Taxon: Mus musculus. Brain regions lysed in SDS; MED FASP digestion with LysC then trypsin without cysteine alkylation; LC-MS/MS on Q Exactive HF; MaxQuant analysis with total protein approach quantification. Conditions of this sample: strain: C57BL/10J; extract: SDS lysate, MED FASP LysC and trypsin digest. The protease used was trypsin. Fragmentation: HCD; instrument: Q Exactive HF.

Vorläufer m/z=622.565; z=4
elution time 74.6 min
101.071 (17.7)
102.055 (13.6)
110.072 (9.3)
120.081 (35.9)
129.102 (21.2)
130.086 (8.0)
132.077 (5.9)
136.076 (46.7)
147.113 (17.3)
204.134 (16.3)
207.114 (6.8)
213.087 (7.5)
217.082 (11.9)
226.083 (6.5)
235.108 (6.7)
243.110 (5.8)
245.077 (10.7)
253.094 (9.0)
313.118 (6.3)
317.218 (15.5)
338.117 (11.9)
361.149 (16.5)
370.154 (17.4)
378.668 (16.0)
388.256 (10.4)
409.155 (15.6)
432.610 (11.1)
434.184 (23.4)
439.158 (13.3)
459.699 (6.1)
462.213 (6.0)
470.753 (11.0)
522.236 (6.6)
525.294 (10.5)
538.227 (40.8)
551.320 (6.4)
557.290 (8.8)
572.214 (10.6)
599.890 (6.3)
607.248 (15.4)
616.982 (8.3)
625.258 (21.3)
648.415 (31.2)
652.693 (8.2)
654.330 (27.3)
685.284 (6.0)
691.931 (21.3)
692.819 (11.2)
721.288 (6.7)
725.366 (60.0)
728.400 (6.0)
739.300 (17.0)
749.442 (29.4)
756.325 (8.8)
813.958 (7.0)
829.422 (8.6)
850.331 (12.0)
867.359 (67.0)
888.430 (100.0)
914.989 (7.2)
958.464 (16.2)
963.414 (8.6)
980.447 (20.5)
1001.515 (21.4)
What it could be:
  DEQGSAADSEDSPTIEAVRLLRK (90%)
Elemental formula: C102H171N31O41 | Monoisotopic mass: 2486.2249 Da | Protein match: Delta-aminolevulinic acid dehydratase (Alad, P10518) | Residues: 88-110 | Precursor neutral mass: 2486.231 Da
Annotated peaks:
* 101.07 = imm. Q
* 102.06 = imm. E
* 129.10 = y1-18
* 130.09 = y1-17
* 147.11 = y1
* 217.08 = a2
* 245.08 = b2
* 432.61 = y11^3
* 599.89 = y10^2
* 648.42 = y11^2
* 691.93 = y12^2
* 749.44 = y13^2
* 813.96 = y14^2
* 914.99 = y16^2